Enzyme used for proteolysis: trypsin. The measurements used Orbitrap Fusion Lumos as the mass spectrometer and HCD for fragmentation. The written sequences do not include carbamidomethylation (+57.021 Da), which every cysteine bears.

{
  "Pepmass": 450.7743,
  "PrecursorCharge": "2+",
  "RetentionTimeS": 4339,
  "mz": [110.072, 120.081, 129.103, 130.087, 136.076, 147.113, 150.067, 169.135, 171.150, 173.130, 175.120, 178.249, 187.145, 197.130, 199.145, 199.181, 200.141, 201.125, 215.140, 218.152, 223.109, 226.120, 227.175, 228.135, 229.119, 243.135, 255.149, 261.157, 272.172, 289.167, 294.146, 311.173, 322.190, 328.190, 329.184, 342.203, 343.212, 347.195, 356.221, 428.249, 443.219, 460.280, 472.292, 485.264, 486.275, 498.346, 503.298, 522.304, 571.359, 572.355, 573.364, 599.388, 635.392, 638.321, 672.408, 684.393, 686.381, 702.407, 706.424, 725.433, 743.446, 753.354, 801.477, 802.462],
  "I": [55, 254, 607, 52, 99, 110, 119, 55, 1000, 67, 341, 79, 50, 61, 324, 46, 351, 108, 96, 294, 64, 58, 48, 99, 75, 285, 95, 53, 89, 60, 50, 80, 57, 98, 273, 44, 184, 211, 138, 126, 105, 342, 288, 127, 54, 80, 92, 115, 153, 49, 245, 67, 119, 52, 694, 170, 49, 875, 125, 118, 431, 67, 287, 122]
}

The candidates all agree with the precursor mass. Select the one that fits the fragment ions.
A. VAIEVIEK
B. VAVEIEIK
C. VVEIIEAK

C fits best.

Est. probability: 0.99
Labelled peaks: 129.103 = y1-H2O | 130.087 = y1-NH3 | 147.113 = y1 | 171.150 = a2 | 199.145 = b2 | 200.141 = y2-H2O | 201.125 = y2-NH3 | 218.152 = y2 | 328.190 = b3 | 329.184 = y3-H2O | 342.203 = int VEI | 347.195 = y3 | 356.221 = int EII | 460.280 = y4 | 485.264 = int EIIE | 573.364 = y5 | 684.393 = y6-H2O | 702.407 = y6 | 801.477 = y7